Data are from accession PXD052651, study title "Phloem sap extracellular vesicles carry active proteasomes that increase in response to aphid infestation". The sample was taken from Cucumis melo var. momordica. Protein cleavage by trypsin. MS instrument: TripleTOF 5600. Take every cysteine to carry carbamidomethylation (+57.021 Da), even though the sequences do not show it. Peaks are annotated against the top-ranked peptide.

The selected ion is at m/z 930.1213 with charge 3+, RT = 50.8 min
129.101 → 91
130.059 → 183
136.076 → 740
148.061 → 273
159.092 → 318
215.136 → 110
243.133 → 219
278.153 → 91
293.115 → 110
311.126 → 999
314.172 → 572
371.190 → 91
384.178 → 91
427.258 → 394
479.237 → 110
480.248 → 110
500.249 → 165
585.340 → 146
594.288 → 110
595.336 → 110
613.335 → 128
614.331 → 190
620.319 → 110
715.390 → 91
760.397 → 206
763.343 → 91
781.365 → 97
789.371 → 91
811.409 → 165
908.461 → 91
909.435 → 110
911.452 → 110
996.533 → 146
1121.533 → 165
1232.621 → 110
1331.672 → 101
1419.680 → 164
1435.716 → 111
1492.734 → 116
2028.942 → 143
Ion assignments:
imm Y	136.08
y1	148.06
imm W	159.09
a2	215.14
b2	243.13
y2-H2O	293.12
y2	311.13
b3	314.17
b4	427.26
internal PEGPV	480.25
a5	585.34
internal PEGPVN	594.29
b5	613.34
b6	760.40
y9	1121.53
y17	2028.94
Rank 1: EIALWFPEGPVNWQSSLHSWIYE, 90%
Modifications: none | Molecular formula: C134H182N30O36 | Monoisotopic mass: 2787.3333 Da | Explained intensity: 63% | Bonds covered: 8 of 22 | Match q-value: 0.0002 | Source protein: Nucleoside diphosphate kinase (E5676_scaffold291G00140, A0A5A7TZ01) | Location: 126-148